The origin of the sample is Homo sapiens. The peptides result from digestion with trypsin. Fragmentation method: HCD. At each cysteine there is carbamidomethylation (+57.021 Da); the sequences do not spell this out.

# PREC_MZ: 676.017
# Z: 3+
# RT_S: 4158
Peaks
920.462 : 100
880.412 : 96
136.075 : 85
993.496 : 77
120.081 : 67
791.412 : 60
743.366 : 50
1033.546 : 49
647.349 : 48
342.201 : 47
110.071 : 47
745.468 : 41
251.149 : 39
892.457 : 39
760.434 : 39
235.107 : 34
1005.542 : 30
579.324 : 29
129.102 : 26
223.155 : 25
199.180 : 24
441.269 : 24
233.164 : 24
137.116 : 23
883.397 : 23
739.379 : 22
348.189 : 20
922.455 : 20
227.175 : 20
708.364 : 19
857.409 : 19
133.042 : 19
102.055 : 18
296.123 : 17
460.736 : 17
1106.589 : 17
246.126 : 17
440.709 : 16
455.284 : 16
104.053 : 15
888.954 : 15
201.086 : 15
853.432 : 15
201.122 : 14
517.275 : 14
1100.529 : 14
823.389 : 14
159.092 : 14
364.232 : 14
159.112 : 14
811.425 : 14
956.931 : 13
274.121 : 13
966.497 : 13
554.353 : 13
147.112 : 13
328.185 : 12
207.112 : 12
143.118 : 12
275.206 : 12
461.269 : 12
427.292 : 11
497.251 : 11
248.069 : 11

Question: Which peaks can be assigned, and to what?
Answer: 147.112 (y1 +K) | 275.206 (y2 +K) | 461.269 (y4 +DA) | 647.349 (y5 +W) | 760.434 (y6 +I) | 920.462 (y7 +C) | 460.736 (y7²⁺) | 1033.546 (y8 +I) | 517.275 (y8²⁺) | 251.149 (b2 +HL) | 364.232 (b3 +I) | 579.324 (b6 +SGA) | 708.364 (b7 +E) | 823.389 (b8 +D) | 880.412 (b9 +G) | 440.709 (b9²⁺) | 993.496 (b10 +L) | 497.251 (b10²⁺) | 1106.589 (b11 +I) | 129.102 (y1-H2O) | 223.155 (a2) | 199.180 (internal LI-CO) | 201.086 (internal AE) | 201.122 (internal IS) | 227.175 (internal LI) | 246.126 (internal IC-CO) | 274.121 (internal IC) | 102.055 (Imm-E) | 110.071 (Imm-H) | 133.042 (Imm-C(cam)) | 159.092 (Imm-W)

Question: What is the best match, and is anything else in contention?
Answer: HLISGAEDGLICIWDAKK
Probability: 99%

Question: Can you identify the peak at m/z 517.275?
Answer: m/z 517.275 is identified as y8²⁺, representing the last 8 residues (ICIWDAKK), charge 2+.

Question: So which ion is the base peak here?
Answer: The ion y7 gives the peak at m/z 920.462; it corresponds to the last 7 residues (CIWDAKK), charge 1+.

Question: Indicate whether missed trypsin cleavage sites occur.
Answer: Yes, 1; the enzyme did not cut after K17.